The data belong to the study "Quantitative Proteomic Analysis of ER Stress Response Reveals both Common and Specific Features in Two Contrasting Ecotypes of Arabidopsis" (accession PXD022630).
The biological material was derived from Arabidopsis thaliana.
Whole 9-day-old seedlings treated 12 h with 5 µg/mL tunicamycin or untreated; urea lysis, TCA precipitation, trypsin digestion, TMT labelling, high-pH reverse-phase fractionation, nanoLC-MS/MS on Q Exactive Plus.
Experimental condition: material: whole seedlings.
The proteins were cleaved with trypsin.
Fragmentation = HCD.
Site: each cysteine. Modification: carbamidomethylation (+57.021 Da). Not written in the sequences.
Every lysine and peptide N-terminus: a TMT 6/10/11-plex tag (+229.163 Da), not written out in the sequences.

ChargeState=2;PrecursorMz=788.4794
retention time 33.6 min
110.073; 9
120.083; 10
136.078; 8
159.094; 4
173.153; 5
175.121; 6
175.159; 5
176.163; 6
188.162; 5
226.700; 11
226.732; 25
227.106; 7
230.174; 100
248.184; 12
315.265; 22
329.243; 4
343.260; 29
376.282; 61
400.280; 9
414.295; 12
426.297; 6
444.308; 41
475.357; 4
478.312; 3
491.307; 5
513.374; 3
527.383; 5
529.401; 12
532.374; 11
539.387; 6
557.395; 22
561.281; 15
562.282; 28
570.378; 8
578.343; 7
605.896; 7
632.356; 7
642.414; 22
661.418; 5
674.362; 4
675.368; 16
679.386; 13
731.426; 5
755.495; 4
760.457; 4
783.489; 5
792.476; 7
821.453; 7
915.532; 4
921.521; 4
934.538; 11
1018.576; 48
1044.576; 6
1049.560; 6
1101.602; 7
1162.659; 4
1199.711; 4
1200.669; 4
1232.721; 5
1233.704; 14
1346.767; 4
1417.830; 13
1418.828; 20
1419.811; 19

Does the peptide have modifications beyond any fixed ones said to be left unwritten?
No.

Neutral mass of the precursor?
In daltons, 1574.944, from (m/z − 1.00728) × 2.

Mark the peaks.
230.174 -> cleaved tag, 315.265 -> a1, 343.260 -> b1, 376.282 -> y1, 414.295 -> b2, 475.357 -> y2, 527.383 -> b3, 532.374 -> y3, 642.414 -> b4, 661.418 -> y4, 755.495 -> b5, 821.453 -> y5, 915.532 -> b6, 934.538 -> y6, 1044.576 -> b7, 1049.560 -> y7, 1101.602 -> b8, 1162.659 -> y8, 1200.669 -> b9

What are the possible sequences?
IALDLCEGVK
ID confidence: 99%
Apparently also in the isolation window: ITIPEITSDK (2+, m/z 787.98): 444.308 -> b2, 491.307 -> y2, 557.395 -> b3, 578.343 -> y3, 679.386 -> y4, 783.489 -> b5, 792.476 -> y5, 921.521 -> y6, 1018.576 -> y7, 1232.721 -> y9